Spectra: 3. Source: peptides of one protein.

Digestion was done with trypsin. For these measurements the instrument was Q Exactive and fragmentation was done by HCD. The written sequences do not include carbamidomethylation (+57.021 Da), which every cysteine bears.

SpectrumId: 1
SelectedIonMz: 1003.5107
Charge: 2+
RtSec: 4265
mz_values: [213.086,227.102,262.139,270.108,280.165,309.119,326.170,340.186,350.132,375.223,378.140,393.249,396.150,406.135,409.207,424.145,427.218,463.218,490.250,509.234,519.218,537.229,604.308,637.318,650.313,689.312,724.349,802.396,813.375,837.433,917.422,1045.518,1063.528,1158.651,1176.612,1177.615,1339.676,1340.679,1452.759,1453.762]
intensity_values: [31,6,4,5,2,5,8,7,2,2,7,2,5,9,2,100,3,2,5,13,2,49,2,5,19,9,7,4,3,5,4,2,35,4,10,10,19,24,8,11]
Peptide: GNGPDLIYLPELSFDIDK (good, 95%)
Interpreted peaks:
ion	m/z
b5-NH3	424.145
b6-NH3	537.229
y9	1063.528
PD internal	213.086
y11 13C	1340.679
y11	1339.676
b7-NH3	650.313
y12 13C	1453.762
y10 13C	1177.615
y10	1176.612
PELSFD internal	689.312
PDL internal	326.170
y12	1452.759
y6	724.349
LPE internal	340.186
PE internal	227.102
b4-NH3	309.119
y4	490.250
y5	637.318
y7	837.433
GPD internal	270.108
y2	262.139
PELS internal	427.218
b8-NH3	813.375
LSFD internal	463.218
y3	375.223
SFD internal	350.132
y9-H2O	1045.518

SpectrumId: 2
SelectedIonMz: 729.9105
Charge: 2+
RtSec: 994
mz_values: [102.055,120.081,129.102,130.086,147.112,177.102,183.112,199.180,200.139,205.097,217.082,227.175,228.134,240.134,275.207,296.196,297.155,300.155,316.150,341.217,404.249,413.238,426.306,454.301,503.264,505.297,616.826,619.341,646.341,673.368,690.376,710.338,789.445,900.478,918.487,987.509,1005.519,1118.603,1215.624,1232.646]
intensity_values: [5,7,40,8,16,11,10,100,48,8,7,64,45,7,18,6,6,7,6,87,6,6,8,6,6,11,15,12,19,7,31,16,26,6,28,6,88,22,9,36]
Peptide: LLNLSEVANTEKK (firm, 99%)
Interpreted peaks:
ion	m/z
a2	199.180
y9	1005.519
b3	341.217
b2	227.175
LN-CO internal	200.139
LN internal	228.134
y1-H2O	129.102
y11	1232.646
y6	690.376
y8	918.487
y7	789.445
y10	1118.603
y2	275.207
y1	147.112
y11²⁺	616.826
y5	619.341
y4	505.297
y11-NH3	1215.624
y1-NH3	130.086
a4	426.306
SE internal	217.082
y12²⁺	673.368
EVA internal	300.155
y9-H2O	987.509
y8-H2O	900.478
y3	404.249
SEV internal	316.150
b4	454.301
y9²⁺	503.264
imm(E)	102.055

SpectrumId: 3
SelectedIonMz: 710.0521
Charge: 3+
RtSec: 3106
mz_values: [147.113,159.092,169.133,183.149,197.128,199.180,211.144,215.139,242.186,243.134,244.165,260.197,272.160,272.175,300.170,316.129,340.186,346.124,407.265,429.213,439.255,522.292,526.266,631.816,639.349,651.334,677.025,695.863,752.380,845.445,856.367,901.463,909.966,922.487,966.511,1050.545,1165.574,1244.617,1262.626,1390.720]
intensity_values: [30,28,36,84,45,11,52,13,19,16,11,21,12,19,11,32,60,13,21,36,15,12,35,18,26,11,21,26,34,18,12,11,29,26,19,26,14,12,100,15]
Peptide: VPLEWIKPDGAGLTEDFIK (firm, 99%)
Interpreted peaks:
ion	m/z
y12	1262.626
PL-CO internal	183.149
PLE internal	340.186
PL internal	211.144
b2	197.128
a2	169.133
LEW internal	429.213
PLEW internal	526.266
y6	752.380
EW internal	316.129
y1	147.113
y16²⁺	909.966
imm(W)	159.092
y13²⁺	695.863
y10	1050.545
y8	922.487
PLEWI internal	639.349
y18³⁺	677.025
y3	407.265
y2	260.197
WI-CO internal	272.175
y17²⁺	966.511
y2-H2O	242.186
y12²⁺	631.816
y15²⁺	845.445
LE internal	243.134
b4	439.255
y13	1390.720
y11	1165.574
TED internal	346.124
LT internal	215.139
y12-H2O	1244.617
y4	522.292
GLT internal	272.160
WI internal	300.170
y5	651.334

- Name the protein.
  Pyrophosphate--fructose 6-phosphate 1-phosphotransferase (pfp, A3DCA6, Acetivibrio thermocellus).

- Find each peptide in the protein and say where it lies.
  GNGPDLIYLPELSFDIDK (207-224), LLNLSEVANTEKK (353-365), VPLEWIKPDGAGLTEDFIK (366-384).

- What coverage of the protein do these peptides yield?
  50/415 residues (12%).